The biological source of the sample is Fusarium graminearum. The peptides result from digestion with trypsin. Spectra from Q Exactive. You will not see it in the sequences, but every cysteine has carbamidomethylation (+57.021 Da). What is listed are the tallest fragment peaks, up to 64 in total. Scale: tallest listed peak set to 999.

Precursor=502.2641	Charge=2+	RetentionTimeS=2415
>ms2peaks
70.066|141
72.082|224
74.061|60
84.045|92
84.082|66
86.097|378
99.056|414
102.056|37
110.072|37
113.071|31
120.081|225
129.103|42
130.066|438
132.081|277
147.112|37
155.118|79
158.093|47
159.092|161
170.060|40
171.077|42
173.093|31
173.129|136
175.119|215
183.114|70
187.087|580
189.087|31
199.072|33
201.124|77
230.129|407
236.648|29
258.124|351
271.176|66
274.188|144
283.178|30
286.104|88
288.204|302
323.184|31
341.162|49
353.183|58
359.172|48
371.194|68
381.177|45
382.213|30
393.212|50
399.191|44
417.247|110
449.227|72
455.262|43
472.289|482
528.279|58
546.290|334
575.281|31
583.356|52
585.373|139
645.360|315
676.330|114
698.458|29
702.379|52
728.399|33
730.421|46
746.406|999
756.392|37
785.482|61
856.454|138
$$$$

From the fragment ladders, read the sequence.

The precursor has m/z 502.2641 and charge 2+, which gives a neutral mass of 1002.514 Da.

y ladder from the C-terminus, baseline water + proton = 19.018:
y1 175.119: +156.101 = R
y2 288.204: +113.085 = L/I
y3 417.247: +129.043 = E
y4 546.290: +129.043 = E
y5 645.360: +99.070 = V
y6 746.406: +101.046 = T
Delta mass, final y ion to intact peptide (MH+): 257.11 = a mass that would fit A + W, or E + Q

b series, read from the N-terminus, starting from a proton (1.007):
b2 258.124: +257.117 = a mass that would fit A + W, or E + Q
b3 359.172: +101.048 = T

The steps fix [257.117]TVEELR, where a mass stands for residues that they leave open. Leu and Ile weigh the same, so both are written L.

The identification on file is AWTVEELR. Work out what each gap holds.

257.117: AW, 257.116 by calculation
The peptide's calculated mass is 1002.513 Da.

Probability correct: 0.99
Peak annotations: {"175.119": "y1", "288.204": "y2", "417.247": "y3", "546.290": "y4", "645.360": "y5", "323.184": "y5 2+", "746.406": "y6", "258.124": "b2", "359.172": "b3", "158.093": "y1-NH3", "271.176": "y2-NH3", "528.279": "y4-H2O", "728.399": "y6-H2O", "341.162": "b3-H2O", "230.129": "a2", "173.129": "int. TV-CO", "183.114": "int. TV-H2O", "201.124": "int. TV", "72.082": "V immonium", "74.061": "T immonium", "84.045": "E-H2O immonium", "86.097": "L/I immonium", "102.056": "E immonium", "159.092": "W immonium"}